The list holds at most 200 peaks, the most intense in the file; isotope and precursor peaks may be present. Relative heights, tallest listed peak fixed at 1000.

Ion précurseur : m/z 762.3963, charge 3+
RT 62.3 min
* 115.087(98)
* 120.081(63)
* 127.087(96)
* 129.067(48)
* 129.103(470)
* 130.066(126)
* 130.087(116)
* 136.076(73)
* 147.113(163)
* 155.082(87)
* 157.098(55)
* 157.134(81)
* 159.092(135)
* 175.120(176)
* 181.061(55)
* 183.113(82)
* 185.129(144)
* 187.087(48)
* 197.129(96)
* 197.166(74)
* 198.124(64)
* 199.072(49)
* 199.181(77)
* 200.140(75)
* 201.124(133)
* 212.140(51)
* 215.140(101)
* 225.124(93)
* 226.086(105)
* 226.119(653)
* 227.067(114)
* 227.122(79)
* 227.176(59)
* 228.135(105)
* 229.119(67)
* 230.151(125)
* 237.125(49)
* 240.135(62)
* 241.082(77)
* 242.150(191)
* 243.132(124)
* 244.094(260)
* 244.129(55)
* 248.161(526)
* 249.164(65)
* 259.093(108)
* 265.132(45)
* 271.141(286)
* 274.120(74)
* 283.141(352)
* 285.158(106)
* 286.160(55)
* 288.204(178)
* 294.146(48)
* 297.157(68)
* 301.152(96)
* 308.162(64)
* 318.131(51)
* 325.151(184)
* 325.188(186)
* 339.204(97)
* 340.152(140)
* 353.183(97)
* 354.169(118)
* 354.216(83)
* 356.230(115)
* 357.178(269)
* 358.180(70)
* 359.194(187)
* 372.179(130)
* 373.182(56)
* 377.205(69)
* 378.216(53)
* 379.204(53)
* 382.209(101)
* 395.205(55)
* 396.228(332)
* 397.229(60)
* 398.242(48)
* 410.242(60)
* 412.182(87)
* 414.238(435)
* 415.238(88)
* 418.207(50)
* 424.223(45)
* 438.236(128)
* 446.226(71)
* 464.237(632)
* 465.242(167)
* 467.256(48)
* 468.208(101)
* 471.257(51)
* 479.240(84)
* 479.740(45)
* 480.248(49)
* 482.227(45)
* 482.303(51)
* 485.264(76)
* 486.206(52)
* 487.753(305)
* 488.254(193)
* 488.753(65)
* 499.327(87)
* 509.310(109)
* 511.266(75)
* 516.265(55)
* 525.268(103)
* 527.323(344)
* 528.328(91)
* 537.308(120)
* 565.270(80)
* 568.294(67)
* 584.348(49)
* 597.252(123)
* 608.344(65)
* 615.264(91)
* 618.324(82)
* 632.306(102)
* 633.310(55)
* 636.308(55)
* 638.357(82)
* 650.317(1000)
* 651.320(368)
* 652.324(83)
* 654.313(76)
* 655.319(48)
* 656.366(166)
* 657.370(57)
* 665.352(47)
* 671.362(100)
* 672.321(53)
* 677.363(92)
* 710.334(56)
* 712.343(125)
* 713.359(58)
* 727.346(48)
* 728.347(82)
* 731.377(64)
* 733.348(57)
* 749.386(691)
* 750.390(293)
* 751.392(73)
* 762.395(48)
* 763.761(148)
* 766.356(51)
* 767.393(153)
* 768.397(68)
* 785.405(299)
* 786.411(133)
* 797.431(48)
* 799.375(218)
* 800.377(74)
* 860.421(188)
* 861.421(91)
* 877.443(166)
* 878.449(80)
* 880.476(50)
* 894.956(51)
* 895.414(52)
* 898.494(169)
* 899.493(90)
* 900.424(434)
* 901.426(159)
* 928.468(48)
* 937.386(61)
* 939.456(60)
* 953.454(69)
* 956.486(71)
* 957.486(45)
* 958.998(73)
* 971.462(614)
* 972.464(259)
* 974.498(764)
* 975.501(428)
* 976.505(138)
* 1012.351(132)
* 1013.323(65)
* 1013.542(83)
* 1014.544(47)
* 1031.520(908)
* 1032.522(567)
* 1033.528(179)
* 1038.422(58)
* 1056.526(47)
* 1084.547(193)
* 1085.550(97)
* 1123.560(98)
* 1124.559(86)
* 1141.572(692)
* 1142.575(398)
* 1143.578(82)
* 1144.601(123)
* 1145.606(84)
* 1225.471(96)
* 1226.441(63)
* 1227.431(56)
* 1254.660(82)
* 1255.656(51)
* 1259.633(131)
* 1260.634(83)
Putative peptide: GDKIIEELQDLGPQVWSETK
Assignment confidence: 99%
Runners-up: none
Elemental formula: C101H161N25O35 | Calculated mass: 2284.1587 Da | Bond coverage: 17 of 19 | Source protein: Protein OS-9 (OS9, Q13438) | Organism: Homo sapiens | Neutral mass: 2284.167 Da | Residues the ladder does not order: G1-K3
What each peak is: 650.32 y5; 1031.52 y9; 974.50 y8; 1141.57 b10; 749.39 y6; 226.12 int(PQ); 464.24 y4; 1032.52 y9 iso1; 248.16 y2; 129.10 y1-18; 414.24 b4; 975.50 y8 iso1; 1142.58 b10 iso1; 651.32 y5 iso1; 283.14 b3-18; 527.32 b5; 396.23 b4-18; 487.75 y8(2+); 785.41 b7; 750.39 y6 iso1; 357.18 int(LQD); 244.09 int(QD); 488.25 y8(2+) iso1; 242.15 int(LQ); 860.42 y7-17; 359.19 y3-18; 325.19 int(PQV); 1033.53 y9 iso2; 898.49 b8; 465.24 y4 iso1; 656.37 b6; 877.44 y7; 147.11 y1; 767.39 b7-18; 976.51 y8 iso2; 159.09 immonium W; 201.12 int(DL-28); 786.41 b7 iso1; 1259.63 y11; 372.18 int(IEE); 230.15 y2-18; 1144.60 y10; 354.17 int(IEE-18); 130.09 y1-17; 509.31 b5-18; 259.09 int(EE); 228.14 int(QV); 632.31 y5-18; 382.21 int(GPQV); 1123.56 b10-18; 127.09 int(GP-28); 301.15 b3; 861.42 y7-17 iso1; 528.33 b5 iso1; 899.49 b8 iso1; 415.24 b4 iso1; 155.08 int(GP); 499.33 a5; 1124.56 b10-18 iso1; 1145.61 y10 iso1; 479.24 y8-17(2+); 652.32 y5 iso2; 1260.63 y11 iso1; 1143.58 b10 iso2; 638.36 b6-18; 1254.66 b11; 878.45 y7 iso1; 227.12 int(PQ) iso1; 241.08 int(EE-18); 199.18 int(II-28); 485.26 int(IIEE); 511.27 int(PQVW); 200.14 int(QV-28); 274.12 int(WS); 751.39 y6 iso2; 956.49 y8-18; 446.23 y4-18; 358.18 int(LQD) iso1; 377.21 y3; 768.40 b7-18 iso1; 229.12 int(DL); 488.75 y8(2+) iso2; 249.16 y2 iso1; 198.12 int(PQ-28); 731.38 y6-18; 397.23 b4-18 iso1; 227.18 int(II); 657.37 b6 iso1; 373.18 int(IEE) iso1; 516.27 y9(2+); 633.31 y5-18 iso1; 244.13 int(DK); 318.13 int(SET); 1255.66 b11 iso1; 880.48 b8-18; 762.40 prec(3+); 727.35 int(PQVWSE); 957.49 y8-18 iso1; 479.74 y8-17(2+) iso1

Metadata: Material from Homo sapiens was analysed. Fragmentation type: HCD.